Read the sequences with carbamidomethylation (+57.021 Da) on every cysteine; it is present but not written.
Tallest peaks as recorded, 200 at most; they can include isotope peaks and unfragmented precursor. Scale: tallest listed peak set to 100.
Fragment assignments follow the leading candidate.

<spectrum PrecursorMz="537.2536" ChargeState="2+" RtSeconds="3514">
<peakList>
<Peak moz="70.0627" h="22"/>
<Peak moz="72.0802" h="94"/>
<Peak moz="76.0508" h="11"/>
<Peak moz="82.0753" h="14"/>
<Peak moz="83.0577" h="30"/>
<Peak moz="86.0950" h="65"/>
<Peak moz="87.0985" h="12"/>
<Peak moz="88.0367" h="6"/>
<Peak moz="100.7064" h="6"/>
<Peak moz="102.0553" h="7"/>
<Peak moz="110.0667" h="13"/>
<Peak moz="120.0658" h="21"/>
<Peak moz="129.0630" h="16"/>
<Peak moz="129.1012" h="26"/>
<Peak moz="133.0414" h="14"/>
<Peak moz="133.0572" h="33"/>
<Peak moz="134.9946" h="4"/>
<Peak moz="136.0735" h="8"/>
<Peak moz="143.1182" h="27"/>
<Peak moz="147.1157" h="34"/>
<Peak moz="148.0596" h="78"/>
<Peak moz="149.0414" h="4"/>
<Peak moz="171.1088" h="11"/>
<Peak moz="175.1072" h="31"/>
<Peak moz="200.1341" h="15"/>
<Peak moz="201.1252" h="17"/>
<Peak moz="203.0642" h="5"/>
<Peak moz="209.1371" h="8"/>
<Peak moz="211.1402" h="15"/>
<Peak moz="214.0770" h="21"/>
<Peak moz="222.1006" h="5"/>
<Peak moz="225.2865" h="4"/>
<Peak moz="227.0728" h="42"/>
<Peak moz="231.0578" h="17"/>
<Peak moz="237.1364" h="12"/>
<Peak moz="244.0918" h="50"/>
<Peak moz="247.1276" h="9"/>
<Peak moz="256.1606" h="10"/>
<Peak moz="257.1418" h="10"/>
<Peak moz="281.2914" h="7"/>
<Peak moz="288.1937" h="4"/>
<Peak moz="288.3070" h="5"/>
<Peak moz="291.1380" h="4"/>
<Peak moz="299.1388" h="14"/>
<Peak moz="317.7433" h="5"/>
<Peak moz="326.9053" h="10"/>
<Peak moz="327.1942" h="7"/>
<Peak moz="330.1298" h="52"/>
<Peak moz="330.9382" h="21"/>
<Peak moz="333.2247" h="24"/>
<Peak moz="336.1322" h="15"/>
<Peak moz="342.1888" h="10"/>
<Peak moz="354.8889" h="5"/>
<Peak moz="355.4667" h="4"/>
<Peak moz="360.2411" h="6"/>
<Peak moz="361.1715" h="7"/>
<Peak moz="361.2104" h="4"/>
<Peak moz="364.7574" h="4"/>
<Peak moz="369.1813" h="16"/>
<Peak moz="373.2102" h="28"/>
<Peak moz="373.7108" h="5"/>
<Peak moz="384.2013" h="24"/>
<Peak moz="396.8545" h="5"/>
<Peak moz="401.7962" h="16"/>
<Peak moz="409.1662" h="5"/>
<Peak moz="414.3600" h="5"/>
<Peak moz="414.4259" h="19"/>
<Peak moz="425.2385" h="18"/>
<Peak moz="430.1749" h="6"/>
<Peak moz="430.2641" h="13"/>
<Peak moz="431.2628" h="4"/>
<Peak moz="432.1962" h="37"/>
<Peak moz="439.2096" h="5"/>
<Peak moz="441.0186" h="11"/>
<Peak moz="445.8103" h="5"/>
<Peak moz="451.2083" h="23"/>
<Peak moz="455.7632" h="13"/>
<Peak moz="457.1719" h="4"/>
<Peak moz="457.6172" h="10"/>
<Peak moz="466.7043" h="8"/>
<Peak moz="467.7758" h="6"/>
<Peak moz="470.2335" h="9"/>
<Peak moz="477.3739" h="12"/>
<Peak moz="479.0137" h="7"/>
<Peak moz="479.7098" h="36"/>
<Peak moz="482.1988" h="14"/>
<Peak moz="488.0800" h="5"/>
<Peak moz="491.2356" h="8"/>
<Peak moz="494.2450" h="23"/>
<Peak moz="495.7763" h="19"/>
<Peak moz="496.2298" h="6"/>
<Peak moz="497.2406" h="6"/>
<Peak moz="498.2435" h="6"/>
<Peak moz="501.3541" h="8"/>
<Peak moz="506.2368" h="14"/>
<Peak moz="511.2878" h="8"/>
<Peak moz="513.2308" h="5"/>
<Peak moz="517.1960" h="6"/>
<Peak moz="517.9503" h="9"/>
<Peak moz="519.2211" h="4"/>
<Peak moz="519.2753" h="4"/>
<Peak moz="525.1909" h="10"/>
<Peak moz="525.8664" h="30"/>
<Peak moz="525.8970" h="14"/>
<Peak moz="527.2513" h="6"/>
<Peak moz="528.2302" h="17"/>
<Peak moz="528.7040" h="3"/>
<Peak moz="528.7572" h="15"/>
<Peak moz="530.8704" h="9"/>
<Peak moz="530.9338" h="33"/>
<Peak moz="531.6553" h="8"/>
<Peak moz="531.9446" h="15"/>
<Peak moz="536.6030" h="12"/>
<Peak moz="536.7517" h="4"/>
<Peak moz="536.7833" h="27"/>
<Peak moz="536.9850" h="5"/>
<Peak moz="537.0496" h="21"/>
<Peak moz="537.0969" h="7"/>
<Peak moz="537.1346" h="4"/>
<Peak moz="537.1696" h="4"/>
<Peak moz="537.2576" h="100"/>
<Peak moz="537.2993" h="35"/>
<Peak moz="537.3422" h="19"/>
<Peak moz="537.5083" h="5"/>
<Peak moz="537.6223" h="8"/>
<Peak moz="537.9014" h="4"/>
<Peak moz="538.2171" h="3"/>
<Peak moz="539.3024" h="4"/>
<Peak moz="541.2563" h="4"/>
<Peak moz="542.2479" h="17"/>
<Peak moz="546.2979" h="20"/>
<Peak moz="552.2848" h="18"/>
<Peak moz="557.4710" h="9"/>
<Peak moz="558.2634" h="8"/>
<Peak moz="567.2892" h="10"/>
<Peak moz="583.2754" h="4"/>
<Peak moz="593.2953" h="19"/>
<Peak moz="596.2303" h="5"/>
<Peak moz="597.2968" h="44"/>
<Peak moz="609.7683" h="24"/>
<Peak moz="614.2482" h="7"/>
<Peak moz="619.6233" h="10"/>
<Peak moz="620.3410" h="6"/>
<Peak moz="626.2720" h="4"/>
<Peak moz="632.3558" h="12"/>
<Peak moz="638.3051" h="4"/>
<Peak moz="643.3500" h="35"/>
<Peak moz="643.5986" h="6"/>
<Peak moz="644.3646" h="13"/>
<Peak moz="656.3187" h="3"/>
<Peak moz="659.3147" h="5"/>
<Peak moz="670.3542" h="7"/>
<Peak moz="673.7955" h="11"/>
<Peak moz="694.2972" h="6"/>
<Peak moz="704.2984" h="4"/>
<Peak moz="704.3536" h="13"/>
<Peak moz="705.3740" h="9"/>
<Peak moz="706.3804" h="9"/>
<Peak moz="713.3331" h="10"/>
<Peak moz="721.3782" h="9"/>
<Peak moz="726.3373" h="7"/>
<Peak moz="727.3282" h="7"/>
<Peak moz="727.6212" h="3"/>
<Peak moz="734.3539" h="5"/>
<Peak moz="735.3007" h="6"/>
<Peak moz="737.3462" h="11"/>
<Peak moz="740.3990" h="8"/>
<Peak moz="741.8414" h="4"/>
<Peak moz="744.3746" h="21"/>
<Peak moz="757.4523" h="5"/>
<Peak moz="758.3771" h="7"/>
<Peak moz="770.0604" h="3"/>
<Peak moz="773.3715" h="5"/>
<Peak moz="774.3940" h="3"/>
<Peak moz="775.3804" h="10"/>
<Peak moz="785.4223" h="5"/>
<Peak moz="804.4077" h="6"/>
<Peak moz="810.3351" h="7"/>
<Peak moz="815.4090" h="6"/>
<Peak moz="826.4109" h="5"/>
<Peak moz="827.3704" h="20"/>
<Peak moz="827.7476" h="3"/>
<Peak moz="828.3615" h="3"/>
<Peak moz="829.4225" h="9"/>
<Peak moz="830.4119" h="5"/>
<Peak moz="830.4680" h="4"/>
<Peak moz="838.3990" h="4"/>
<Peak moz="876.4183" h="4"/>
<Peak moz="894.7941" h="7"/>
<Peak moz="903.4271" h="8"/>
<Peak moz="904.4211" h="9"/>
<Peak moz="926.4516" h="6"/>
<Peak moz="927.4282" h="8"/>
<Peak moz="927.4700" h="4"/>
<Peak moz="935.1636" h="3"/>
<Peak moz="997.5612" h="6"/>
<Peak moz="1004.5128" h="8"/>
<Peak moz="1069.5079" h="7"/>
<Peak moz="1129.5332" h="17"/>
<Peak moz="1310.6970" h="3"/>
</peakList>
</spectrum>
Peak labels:
  72.0802 immonium V
  102.0553 immonium E
  148.0596 y1
  203.0642 a2
  231.0578 b2
  247.1276 y2
  330.1298 b3
  361.1715 y3
  597.2968 y5
  614.2482 b5
  713.3331 b6
  727.3282 y6-NH3
  744.3746 y6
  810.3351 b7-NH3
  826.4109 y7-NH3
  827.3704 b7
  926.4516 b8
Rank 1: (fo)-SDVFHVNVE
Estimated probability: 0.80
Other possibilities: S(fo)DVFHVNVE, probability 0.05
Measured neutral mass: 1072.493 Da

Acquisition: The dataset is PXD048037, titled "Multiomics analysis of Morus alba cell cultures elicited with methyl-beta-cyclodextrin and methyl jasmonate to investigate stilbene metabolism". The sample is from Morus alba. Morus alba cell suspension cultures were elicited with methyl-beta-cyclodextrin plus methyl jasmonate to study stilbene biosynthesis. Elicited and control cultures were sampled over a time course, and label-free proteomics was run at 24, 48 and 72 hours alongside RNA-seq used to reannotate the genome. The sample: material: suspension culture cells; extract: total protein, phenol extraction, tryptic digest; time: 72 h. Proteins were digested with trypsin. Spectra were recorded on 6550 iFunnel Q-TOF LC/MS using CID fragmentation.